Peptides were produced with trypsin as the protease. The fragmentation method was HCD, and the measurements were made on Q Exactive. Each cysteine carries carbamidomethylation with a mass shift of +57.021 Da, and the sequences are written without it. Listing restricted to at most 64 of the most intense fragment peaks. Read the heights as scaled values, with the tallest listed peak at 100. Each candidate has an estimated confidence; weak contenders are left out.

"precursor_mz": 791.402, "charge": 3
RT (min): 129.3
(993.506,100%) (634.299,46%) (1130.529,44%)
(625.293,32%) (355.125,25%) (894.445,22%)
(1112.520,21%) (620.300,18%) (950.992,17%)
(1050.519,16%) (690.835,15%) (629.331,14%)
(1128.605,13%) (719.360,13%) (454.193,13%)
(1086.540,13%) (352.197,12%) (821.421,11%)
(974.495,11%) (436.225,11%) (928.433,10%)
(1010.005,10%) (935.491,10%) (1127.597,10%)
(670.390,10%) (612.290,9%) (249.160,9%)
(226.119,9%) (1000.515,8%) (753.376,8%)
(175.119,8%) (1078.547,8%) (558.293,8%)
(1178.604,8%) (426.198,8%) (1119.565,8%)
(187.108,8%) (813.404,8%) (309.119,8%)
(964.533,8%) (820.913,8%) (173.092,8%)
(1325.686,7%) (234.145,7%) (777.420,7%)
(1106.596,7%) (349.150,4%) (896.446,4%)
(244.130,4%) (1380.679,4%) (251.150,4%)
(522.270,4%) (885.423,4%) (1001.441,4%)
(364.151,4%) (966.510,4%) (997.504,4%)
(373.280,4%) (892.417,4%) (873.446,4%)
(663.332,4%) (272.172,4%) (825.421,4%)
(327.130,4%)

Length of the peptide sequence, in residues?
Number of residues: 22.

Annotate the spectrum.
y_1 = 175.119, y_4 = 522.270, y_7 = 777.420, y_9 = 935.491, y_10 = 1050.519, y_11 = 1178.604, y_12 = 1325.686, y_15(2+) = 820.913, y_16(2+) = 894.445, y_17(2+) = 950.992, y_18(2+) = 1000.515, y_20(2+) = 1086.540, b_13(2+) = 719.360, y_6-NH3(2+) = 352.197, b_4-H2O = 355.125, b_5-H2O = 454.193, a_2 = 173.092, internal FTD = 364.151, y_15(2+) isotope = 821.421

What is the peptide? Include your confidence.
EAGDVLFTDVFKDGTGVVEFAR
Estimated probability: 90%
Runners-up: n/a

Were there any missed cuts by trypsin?
1, after K12.

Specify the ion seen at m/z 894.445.
Ion y_16(2+) is the peak at m/z 894.445: the last 16 residues (FTDVFKDGTGVVEFAR), charge 2+.

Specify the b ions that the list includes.
b13.